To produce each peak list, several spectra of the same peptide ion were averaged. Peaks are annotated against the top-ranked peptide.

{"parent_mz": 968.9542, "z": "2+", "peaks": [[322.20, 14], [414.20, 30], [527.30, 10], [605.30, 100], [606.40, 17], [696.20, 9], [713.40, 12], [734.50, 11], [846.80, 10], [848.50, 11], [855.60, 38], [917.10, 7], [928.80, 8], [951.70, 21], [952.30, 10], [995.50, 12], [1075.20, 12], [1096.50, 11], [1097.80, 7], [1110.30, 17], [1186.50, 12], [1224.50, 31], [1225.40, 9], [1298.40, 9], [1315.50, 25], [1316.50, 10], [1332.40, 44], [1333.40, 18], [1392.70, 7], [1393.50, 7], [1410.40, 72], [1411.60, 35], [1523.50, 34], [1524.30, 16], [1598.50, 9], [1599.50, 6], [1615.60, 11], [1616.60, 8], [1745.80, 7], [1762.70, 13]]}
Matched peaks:
y2 322.20
b3 414.20
b4 527.30
y5 605.30
y5 isotope 606.40
b5-NH3 696.20
b5 713.40
y6 734.50
y7 848.50
y13^2+ 855.60
y8 995.50
y9 1110.30
b9-NH3 1186.50
y10 1224.50
y10 isotope 1225.40
b10-NH3 1315.50
b10-NH3 isotope 1316.50
b10 1332.40
b10 isotope 1333.40
y11-H2O 1392.70
y11 1410.40
y11 isotope 1411.60
y12 1523.50
y12 isotope 1524.30
b13-NH3 1598.50
b13-NH3 isotope 1599.50
b13 1615.60
b13 isotope 1616.60
b14-NH3 1745.80
b14 1762.70
Peptide matches:
#1 NLWIWNDM[Oxidation]NEPSVFR: 99%
Modifications: oxidation on M8; Formula: C88H125N23O25S; Backbone bonds with an ion: 11 of 14; Order not fixed by the main ion series: N1-L2, P11-V13

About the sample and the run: The sample is from Schizosaccharomyces pombe. Fragmentation = CID. Fragment tolerance: 0.5 m/z.